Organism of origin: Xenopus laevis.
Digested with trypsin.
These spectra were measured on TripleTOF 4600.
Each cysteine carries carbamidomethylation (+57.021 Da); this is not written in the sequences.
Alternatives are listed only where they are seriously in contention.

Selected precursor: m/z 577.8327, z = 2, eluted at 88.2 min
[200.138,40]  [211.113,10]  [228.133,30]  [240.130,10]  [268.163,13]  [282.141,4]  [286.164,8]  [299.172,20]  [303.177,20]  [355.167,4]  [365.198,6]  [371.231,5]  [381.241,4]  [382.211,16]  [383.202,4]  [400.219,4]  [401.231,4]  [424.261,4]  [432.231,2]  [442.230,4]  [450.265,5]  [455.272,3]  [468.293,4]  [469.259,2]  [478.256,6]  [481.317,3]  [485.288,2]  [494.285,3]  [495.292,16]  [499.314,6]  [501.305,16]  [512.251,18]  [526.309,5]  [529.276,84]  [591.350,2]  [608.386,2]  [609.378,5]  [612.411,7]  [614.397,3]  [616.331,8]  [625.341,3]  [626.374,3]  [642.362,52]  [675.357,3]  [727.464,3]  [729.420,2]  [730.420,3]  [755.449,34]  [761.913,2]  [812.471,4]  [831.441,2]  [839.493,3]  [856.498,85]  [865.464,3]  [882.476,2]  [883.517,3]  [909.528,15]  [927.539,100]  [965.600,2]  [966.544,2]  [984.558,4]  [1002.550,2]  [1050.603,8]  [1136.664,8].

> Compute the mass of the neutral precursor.
(m/z − 1.00728) × 2 = 1153.651 Da.

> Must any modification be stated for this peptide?
No modifications to list.

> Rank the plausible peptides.
NLATLLPEQR (confidence 99%)

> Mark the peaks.
ion	m/z
a2	200.138
b2-17	211.113
b2	228.133
b3-17	282.141
b3	299.172
y2	303.177
b4-18	382.211
b4-17	383.202
b4	400.219
y3	432.231
y8-18(2+)	455.272
b5-18	495.292
y4-17	512.251
y4	529.276
b6-18	608.386
y5-17	625.341
y5	642.362
y6	755.449
y7	856.498
y8-18	909.528
y8	927.539

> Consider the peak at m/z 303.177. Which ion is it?
The signal at m/z 303.177 is annotated y2: the last 2 residues (QR), charge 1+.

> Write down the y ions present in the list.
y2, y3, y4, y5, y6, y7 and y8.

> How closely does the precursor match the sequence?
Since the calculated m/z is 577.8300, the error works out to +4.6 ppm.